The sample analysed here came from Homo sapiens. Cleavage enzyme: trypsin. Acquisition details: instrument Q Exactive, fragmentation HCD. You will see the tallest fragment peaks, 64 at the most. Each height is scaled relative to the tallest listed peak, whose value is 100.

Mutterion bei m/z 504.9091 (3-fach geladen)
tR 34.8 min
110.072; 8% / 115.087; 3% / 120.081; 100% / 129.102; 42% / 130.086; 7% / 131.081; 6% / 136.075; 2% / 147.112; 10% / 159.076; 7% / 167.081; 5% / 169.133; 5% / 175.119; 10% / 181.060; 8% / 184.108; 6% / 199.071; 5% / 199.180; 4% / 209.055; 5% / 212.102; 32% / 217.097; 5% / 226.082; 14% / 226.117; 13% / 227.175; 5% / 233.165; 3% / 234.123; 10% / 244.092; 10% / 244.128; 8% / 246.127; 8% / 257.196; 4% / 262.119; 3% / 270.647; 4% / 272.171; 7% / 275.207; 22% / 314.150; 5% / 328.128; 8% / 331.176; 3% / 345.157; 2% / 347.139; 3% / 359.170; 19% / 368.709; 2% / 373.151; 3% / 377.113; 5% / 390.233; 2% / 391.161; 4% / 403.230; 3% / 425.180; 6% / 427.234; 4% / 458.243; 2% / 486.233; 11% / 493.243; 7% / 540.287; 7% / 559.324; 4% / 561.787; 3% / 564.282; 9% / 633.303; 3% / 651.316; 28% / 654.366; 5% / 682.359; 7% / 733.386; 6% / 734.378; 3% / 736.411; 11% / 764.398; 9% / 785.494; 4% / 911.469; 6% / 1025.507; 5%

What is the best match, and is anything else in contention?
ENFPNFLSACDKK (99%)

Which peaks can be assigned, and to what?
y1 at 147.112, y2 at 275.207, y3 at 390.233, y4 at 493.243, y5 at 564.282, y6 at 651.316, y7 at 764.398, y8 at 911.469, y9 at 1025.507, y10^2 at 561.787, b2 at 244.092, b3 at 391.161, y1-H2O at 129.102, y1-NH3 at 130.086, y2-H2O at 257.196, y6-H2O at 633.303, b2-H2O at 226.082, b3-H2O at 373.151, SA-CO internal at 131.081, SA internal at 159.076, PN-CO internal at 184.108, PN internal at 212.102, NF-CO internal at 234.123, DK internal at 244.128, NF internal at 262.119, CDK internal at 347.139, NFP internal at 359.170, SACD internal at 377.113, imm F at 120.081